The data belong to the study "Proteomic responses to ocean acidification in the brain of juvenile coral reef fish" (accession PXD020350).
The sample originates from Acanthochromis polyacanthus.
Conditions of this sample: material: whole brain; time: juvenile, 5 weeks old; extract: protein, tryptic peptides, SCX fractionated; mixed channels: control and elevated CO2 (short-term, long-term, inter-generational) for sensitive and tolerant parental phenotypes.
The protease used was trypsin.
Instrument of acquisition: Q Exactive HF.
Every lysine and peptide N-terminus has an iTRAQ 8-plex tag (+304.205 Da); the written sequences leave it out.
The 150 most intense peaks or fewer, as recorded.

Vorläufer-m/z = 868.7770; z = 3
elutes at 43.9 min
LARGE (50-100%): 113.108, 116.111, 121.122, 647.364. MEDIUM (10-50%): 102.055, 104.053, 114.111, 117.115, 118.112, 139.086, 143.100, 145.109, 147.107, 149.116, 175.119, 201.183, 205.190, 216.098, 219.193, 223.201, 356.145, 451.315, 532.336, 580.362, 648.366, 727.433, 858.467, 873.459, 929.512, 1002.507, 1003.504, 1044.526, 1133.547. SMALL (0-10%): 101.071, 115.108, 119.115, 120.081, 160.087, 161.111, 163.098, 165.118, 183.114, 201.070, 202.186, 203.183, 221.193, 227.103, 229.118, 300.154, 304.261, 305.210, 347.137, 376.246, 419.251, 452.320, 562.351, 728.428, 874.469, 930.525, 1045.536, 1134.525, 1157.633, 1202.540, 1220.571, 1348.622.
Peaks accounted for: tag reporter = 116.111; b3 = 647.364; tag reporter = 121.122; tag reporter = 113.108; M immonium = 104.053; b6 = 1002.507; y1 = 451.315; y3 = 727.433; tag reporter = 118.112; b3 isotope = 648.366; tag reporter = 117.115; b6 isotope = 1003.504; y2 = 580.362; int(SQ) = 216.098; int(PEE) = 356.145; y6 = 1044.526; b2 = 532.336; tag reporter = 114.111; y4 = 858.467; b5 = 873.459; b7 = 1133.547; E immonium = 102.055; y5 = 929.512; int(LD) = 229.118; tag reporter = 115.108; intact tag = 305.210; y1 isotope = 452.320; int(MSQ) = 347.137; int(LDA) = 300.154; b9 = 1348.622; b1 = 419.251; Q immonium = 101.071; b5 isotope = 874.469; b8 = 1220.571; y2-H2O = 562.351; y7 = 1157.633; y6 isotope = 1045.536; b8-H2O = 1202.540; tag reporter = 119.115; int(PE) = 227.103
Candidate: NLDPEEMSQVLDAMFEK
Reliability: near certain
Modified residues: only the fixed ones; Elemental formula: C99[13C]14H182N26[15N]2O37S2; Calculated monoisotopic mass: 2603.3072 Da; Precursor mass error: +0.7 ppm; Cleavages seen: 15 of 16; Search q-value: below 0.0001; Observed mass: 2603.309 Da; Residues the ladder does not order: P4-E5